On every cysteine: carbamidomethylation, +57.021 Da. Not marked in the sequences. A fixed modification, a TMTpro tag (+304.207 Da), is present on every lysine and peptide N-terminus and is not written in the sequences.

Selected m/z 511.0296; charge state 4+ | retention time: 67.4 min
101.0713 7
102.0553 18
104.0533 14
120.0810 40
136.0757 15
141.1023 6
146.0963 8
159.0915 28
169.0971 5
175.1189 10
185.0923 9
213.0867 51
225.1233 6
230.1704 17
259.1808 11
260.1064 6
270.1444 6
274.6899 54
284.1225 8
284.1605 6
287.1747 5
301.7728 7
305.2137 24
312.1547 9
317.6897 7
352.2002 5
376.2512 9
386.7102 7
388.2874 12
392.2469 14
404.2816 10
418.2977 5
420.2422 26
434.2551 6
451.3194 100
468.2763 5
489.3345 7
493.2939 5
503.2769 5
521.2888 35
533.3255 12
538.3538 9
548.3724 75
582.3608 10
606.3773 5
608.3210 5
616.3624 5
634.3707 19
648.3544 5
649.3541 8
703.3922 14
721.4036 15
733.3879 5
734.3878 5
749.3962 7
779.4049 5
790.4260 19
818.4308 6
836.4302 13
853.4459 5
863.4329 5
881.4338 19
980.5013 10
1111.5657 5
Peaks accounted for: 451.3194 = y1 | 548.3724 = y2 | 274.6899 = y2²⁺ | 420.2422 = b1 | 521.2888 = b2 | 634.3707 = b3 | 721.4036 = b4 | 881.4338 = b5 | 980.5013 = b6 | 503.2769 = b2-H2O | 616.3624 = b3-H2O | 703.3922 = b4-H2O | 863.4329 = b5-H2O | 392.2469 = a1 | 493.2939 = a2 | 606.3773 = a3 | 853.4459 = a5 | 141.1023 = internal AP-CO | 169.0971 = internal AP | 185.0923 = internal PD-CO | 213.0867 = internal PD | 260.1064 = internal CV | 284.1225 = internal APD | 312.1547 = internal PDV | 104.0533 = immonium M | 305.2137 = whole tag
Leading candidate: DTLSCVMAPDVPK (confident)
Chemical formula: C76[13C]14H151N17[15N]4O27S2 | Calculated mass: 2040.0881 Da | Intensity explained: 60% | Backbone bonds with an ion: 8 of 12 | Measured neutral mass: 2040.089 Da | Order not shown by the fragments: M7-V11

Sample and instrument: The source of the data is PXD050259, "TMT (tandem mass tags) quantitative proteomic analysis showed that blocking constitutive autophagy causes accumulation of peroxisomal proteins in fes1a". The sample was obtained from Arabidopsis thaliana. Experimental condition: material: seedlings; medium: MS solid medium. Protease used: trypsin. Instrument: Q Exactive HF, HCD.